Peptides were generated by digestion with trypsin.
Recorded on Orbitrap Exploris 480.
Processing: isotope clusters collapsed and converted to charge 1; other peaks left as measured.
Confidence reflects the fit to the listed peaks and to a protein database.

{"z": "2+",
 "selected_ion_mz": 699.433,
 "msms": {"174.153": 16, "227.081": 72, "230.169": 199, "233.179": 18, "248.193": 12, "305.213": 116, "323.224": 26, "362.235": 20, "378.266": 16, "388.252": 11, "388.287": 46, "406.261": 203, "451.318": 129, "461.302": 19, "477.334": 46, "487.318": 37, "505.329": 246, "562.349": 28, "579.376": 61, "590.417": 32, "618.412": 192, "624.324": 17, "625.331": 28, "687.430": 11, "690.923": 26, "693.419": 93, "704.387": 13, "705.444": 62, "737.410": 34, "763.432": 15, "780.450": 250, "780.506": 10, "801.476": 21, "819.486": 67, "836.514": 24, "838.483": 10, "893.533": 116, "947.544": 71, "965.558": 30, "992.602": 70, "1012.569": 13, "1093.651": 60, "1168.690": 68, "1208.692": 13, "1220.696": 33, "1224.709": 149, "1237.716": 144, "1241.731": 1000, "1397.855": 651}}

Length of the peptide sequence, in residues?
Number of residues: 7.

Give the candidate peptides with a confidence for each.
[TMTpro]-TVISNQK[TMTpro] [very high, 99%]

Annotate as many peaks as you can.
| m/z | ion |
|---|---|
| 305.213 | whole tag |
| 378.266 | a1 |
| 406.261 | b1 |
| 451.318 | y1 |
| 477.334 | a2 |
| 487.318 | b2-H2O |
| 505.329 | b2 |
| 562.349 | y2-NH3 |
| 579.376 | y2 |
| 590.417 | a3 |
| 618.412 | b3 |
| 687.430 | b4-H2O |
| 690.923 | prec-NH3++ |
| 693.419 | y3 |
| 705.444 | b4 |
| 780.450 | y4 |
| 801.476 | b5-H2O |
| 819.486 | b5 |
| 893.533 | y5 |
| 947.544 | b6 |
| 992.602 | y6 |
| 1397.855 | prec |

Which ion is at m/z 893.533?
The m/z 893.533 peak is y5, meaning the last 5 residues (ISNQK), charge 1+.